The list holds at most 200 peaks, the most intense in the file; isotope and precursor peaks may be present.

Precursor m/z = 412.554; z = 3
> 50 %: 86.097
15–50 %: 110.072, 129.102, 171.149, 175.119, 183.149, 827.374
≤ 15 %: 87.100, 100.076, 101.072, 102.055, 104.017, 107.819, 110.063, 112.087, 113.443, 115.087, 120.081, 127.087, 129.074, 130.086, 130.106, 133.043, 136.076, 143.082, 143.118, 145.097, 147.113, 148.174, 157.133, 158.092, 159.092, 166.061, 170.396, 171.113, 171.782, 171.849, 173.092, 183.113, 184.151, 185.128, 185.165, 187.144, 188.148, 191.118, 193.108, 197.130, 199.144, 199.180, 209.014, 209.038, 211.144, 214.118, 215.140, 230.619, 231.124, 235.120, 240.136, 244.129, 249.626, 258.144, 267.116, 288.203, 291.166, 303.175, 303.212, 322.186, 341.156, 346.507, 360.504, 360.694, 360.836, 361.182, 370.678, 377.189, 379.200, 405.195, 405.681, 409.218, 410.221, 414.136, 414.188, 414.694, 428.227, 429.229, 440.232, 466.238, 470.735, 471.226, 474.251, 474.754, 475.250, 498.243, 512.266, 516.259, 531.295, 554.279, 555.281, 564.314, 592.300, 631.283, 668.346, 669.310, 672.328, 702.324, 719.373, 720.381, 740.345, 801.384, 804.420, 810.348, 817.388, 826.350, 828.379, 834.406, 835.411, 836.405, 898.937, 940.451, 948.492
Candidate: VVPLSADNHQR
Assignment confidence: 0.99
PTMs: none; Formula: C52H86N18O17; Calculated monoisotopic mass: 1234.6418 Da; Matched intensity: 39%; Bonds covered: 9 of 10; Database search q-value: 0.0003; Order not fixed by the main ion series: none
Fragment ions: 86.097 is immonium L/I, 110.072 is immonium H, 175.119 is y(1), 827.374 is y(7), 171.149 is a(2), 414.188 is y(7) 2+, 87.100 is immonium L/I M+1, 554.279 is y(4), 828.379 is y(7) M+1, 940.451 is y(8), 414.694 is y(7) 2+ M+1, 199.144 is b(2), 158.092 is y(1)-NH3, 669.310 is y(5), 440.232 is y(3), 740.345 is y(6), 112.087 is immonium R-NH3, 303.175 is y(2), 405.681 is y(7)-NH3 2+, 810.348 is y(7)-NH3, 555.281 is y(4) M+1, 346.507 is y(9) 3+, 470.735 is y(8) 2+, 101.072 is immonium Q, 370.678 is y(6) 2+

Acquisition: The sample was sourced from Trichuris suis. SDS-PAGE band excised, reduced, alkylated, in-gel trypsin digestion; nano-LC on Acclaim PepMap C18 (25 cm) with acetonitrile/formic acid gradient; Q Exactive HF Orbitrap, positive mode, top-10 HCD data-dependent acquisition. Protease for the digest: trypsin.